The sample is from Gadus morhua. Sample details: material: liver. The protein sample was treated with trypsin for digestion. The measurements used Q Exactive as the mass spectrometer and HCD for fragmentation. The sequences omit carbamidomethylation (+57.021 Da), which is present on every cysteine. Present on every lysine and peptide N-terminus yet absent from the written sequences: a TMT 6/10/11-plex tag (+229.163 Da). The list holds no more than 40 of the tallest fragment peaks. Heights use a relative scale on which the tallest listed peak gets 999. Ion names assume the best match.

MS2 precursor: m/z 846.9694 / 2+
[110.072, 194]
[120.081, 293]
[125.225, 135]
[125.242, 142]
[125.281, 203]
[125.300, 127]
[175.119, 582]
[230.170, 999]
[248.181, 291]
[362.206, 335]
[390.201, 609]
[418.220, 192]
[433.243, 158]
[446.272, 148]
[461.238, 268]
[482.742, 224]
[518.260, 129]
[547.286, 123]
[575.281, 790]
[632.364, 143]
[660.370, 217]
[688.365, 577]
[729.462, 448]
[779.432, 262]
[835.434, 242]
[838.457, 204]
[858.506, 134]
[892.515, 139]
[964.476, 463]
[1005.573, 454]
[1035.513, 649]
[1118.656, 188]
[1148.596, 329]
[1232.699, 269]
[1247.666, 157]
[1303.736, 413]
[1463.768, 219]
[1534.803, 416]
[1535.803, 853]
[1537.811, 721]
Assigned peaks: 120.081 [imm F], 175.119 [y(1)], 230.170 [tag ion], 362.206 [a(1)], 390.201 [b(1)], 433.243 [a(2)], 446.272 [y(4)], 461.238 [b(2)], 547.286 [a(3)], 575.281 [b(3)], 660.370 [a(4)], 688.365 [b(4)], 729.462 [y(7)], 835.434 [b(5)], 838.457 [prec-NH3++], 858.506 [y(8)], 964.476 [b(6)], 1005.573 [y(9)], 1035.513 [b(7)], 1118.656 [y(10)], 1148.596 [b(8)], 1232.699 [y(11)], 1247.666 [b(9)], 1303.736 [y(12)]
Top candidate: CANIFEALVGTLR (confident)
Modifications: only the fixed ones | Precursor mass error: +0.6 ppm | Cleavages seen: 10 of 12 | Order not shown by the fragments: G10-L12